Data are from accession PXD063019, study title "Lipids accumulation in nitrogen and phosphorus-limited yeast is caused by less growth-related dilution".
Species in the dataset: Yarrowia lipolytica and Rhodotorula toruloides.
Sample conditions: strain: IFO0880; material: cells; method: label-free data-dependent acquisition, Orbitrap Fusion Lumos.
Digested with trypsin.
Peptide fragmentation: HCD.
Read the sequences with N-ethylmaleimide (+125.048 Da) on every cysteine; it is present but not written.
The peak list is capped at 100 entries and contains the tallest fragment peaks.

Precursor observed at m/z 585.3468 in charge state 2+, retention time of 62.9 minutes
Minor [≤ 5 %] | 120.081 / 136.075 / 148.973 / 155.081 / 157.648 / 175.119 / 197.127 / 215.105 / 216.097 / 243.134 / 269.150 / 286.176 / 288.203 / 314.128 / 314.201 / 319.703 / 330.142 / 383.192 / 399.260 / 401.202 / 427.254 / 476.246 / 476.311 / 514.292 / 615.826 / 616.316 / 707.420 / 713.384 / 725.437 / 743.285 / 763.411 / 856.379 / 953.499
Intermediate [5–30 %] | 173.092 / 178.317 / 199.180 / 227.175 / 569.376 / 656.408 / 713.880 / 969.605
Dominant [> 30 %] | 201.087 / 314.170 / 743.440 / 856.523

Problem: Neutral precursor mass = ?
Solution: That works out to 1168.679 Da: (m/z − 1.00728) × 2.

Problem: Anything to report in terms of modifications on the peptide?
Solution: No, none to report.

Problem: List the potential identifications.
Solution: AEILSSPAILR
Chance of being right: 0.99

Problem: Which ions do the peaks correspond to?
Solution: 743.440 = y7; 856.523 = y8; 201.087 = b2; 314.170 = b3; 656.408 = y6; 569.376 = y5; 969.605 = y9; 173.092 = a2; 199.180 = int(IL-CO); 227.175 = int(IL); 427.254 = b4; 399.260 = a4; 286.176 = a3; 175.119 = y1; 288.203 = y2; 243.134 = int(EI); 319.703 = y6-H2O++

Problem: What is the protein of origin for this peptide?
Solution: Transcription factor (Rt10032_c07g3055, A0A511KF85, Rhodotorula toruloides), residues 396 to 406 (not unique: other genes encoding it, 2).

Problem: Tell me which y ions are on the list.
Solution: y1, y2, y5, y6, y7, y8 and y9.

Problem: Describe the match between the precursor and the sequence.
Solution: m/z (calc) = 585.3481; error = -2.2 ppm.